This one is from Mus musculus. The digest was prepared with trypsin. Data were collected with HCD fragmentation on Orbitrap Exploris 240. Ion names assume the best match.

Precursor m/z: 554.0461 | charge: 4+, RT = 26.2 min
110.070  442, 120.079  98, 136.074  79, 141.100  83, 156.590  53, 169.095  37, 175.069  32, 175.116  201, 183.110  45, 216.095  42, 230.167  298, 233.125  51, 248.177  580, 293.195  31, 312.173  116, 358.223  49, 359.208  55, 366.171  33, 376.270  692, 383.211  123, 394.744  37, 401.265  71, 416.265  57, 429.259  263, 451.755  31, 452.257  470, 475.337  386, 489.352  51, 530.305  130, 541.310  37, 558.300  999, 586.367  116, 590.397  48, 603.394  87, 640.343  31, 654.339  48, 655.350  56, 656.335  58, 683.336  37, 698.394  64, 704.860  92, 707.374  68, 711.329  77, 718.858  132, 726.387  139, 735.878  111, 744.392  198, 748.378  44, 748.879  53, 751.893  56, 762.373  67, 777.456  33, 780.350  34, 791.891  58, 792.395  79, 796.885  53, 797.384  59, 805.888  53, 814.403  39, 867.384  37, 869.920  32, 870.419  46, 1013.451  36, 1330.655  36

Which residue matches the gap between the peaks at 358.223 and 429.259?
They sit 71.036 apart, and that matches alanine (A) (residue mass 71.037).

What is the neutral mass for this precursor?
Applying (m/z − 1.00728) × 4 yields 2212.155 Da.

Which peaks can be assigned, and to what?
376.270	y1
475.337	y2
603.394	y3
777.456	y5
744.392	y11(2+)
358.223	b2
429.259	b3
558.300	b4
655.350	b5
726.387	b6
654.339	b11(2+)
718.858	b12(2+)
762.373	b13(2+)
805.888	b14(2+)
869.920	b15(2+)
586.367	y3-NH3
735.878	y11-NH3(2+)
796.885	b14-H2O(2+)
797.384	b14-NH3(2+)
401.265	a3
530.305	a4
698.394	a6
141.100	internal PA-CO
169.095	internal PA
175.069	internal SS
216.095	internal SQ
711.329	internal PERQAE
230.167	tag ion
870.419	b15(2+) iso1

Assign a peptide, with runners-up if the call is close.
* (+229.16)-AGAEPAPERQAESSQVK(+229.16): 99%

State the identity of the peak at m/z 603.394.
m/z 603.394 is due to y3, that is, the last 3 residues (QVK), charge 1+.

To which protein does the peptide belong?
Kininogen, LMW (Q7M084), residues 79 to 95 (not unique: other genes encoding it, 1).

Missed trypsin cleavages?
Cleavage was missed after R9, for a total of 1.